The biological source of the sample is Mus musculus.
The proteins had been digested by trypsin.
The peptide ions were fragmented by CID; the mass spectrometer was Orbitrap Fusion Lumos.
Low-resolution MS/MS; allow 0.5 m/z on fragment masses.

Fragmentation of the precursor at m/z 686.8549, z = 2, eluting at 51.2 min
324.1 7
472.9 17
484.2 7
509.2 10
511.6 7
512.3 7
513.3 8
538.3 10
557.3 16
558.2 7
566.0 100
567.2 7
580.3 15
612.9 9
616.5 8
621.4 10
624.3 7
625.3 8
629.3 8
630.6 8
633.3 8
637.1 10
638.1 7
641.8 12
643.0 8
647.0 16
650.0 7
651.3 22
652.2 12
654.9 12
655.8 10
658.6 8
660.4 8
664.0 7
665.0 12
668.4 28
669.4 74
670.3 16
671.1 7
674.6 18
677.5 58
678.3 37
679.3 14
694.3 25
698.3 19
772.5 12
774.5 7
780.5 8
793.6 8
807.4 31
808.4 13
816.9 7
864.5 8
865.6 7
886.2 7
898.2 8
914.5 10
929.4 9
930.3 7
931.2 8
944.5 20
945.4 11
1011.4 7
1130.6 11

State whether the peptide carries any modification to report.
No, nothing to report.

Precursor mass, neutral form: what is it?
By the relation M = (m/z − 1.00728) × 2, M is 1371.695 Da.

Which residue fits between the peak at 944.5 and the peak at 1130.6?
The gap amounts to 186.1; the matching residue is tryptophan (W) at residue mass 186.1.

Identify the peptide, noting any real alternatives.
1) IEWHLNAFNTK [99%]

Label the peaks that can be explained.
- y8++, 472.9
- y4, 509.2
- a4, 538.3
- y9++, 566.0
- y5, 580.3
- precursor-H2O++, 677.5
- y6, 694.3
- y7, 807.4
- y7 isotope, 808.4
- b7, 864.5
- y8, 944.5
- y8 isotope, 945.4
- b8, 1011.4
- y9, 1130.6

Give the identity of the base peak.
The ion y9++ accounts for m/z 566.0: the last 9 residues (WHLNAFNTK), charge 2+.

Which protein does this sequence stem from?
Collagen alpha-1(XIV) chain (Col14a1, Q80X19), residues 209 to 219.